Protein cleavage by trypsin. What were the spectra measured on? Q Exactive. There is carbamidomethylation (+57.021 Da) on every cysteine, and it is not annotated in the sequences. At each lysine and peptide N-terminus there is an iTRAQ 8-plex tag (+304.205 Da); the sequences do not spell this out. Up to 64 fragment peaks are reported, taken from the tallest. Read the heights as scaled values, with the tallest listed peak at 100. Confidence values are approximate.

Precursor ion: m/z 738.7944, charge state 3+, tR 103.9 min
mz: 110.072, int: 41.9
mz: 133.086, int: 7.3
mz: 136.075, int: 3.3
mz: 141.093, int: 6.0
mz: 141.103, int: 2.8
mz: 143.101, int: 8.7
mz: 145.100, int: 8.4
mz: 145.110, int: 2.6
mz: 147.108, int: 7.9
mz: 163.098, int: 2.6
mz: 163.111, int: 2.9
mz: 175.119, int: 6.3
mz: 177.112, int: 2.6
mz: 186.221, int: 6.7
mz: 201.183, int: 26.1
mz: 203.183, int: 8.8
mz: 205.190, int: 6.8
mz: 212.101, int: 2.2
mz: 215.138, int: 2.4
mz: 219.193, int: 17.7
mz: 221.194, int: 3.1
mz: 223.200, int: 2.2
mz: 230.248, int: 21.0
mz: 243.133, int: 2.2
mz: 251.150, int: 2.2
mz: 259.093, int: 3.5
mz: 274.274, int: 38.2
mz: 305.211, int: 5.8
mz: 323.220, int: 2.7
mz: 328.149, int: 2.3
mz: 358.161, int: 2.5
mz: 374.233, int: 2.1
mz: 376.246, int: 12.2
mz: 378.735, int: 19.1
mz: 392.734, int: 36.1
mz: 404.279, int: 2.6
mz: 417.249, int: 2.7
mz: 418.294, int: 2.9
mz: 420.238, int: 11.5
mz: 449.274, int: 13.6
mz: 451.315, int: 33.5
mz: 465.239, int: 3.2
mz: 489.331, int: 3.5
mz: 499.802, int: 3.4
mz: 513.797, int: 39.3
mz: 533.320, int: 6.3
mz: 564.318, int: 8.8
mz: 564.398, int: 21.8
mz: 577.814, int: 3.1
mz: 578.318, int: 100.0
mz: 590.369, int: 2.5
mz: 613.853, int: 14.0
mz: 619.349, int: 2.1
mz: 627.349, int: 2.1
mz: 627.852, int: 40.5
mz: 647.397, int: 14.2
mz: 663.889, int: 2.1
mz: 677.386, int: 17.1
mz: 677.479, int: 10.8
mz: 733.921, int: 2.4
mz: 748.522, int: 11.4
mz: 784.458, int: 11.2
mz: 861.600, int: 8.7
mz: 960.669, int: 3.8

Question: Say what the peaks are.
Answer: 578.32 [b8²⁺], 110.07 [imm(H)], 627.85 [b9²⁺], 513.80 [b7²⁺], 392.73 [b5²⁺], 451.32 [y1], 564.40 [y2], 677.39 [b10²⁺], 647.40 [b4], 449.27 [b6²⁺], 376.25 [b1], 748.52 [y4], 784.46 [b5], 677.48 [y3], 861.60 [y5], 305.21 [cleaved tag], 960.67 [y6], 259.09 [internal-EE], 489.33 [b2], 590.37 [b3], 358.16 [internal-EEV], 215.14 [internal-LT], 733.92 [b11²⁺], 251.15 [internal-HL], 243.13 [internal-LE]

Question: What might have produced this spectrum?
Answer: ALTGHLEEVVLALLK
Match confidence: 99%

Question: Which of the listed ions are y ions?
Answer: y1, y2, y3, y4, y5 and y6.

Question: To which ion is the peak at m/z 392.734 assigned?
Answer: Assignment for m/z 392.734: b5²⁺, i.e. the first 5 residues (ALTGH), charge 2+.